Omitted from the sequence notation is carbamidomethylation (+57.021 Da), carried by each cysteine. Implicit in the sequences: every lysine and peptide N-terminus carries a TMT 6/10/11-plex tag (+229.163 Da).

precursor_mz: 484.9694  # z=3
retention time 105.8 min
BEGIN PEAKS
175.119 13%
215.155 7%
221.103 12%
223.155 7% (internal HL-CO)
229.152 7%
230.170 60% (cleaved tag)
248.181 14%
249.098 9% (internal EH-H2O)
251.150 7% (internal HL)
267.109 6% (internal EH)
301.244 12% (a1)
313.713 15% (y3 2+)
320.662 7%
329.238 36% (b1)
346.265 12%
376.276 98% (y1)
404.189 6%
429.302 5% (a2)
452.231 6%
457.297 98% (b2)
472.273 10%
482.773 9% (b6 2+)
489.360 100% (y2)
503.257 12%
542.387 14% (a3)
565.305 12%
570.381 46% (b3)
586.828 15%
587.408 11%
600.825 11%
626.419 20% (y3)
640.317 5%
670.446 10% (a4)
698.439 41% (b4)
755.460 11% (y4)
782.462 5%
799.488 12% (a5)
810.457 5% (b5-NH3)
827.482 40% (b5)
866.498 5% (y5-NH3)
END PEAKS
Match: VQLQEHLK
Confidence: almost certain
Could also be: none
PTMs: only the fixed ones; Molecular formula: C60[13C]8H115N15[15N]2O17; Precursor error: -0.2 ppm; Share of listed intensity explained: 80%; Source protein: Metaxin-3 (MTX3, Q5HYI7); Residues: 217-224; Order not shown by the fragments: none

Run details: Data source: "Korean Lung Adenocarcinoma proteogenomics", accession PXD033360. Taxonomy: Homo sapiens. Proteins were subjected to digestion with trypsin. The mass spectrometer used was Q Exactive, with HCD as the fragmentation method.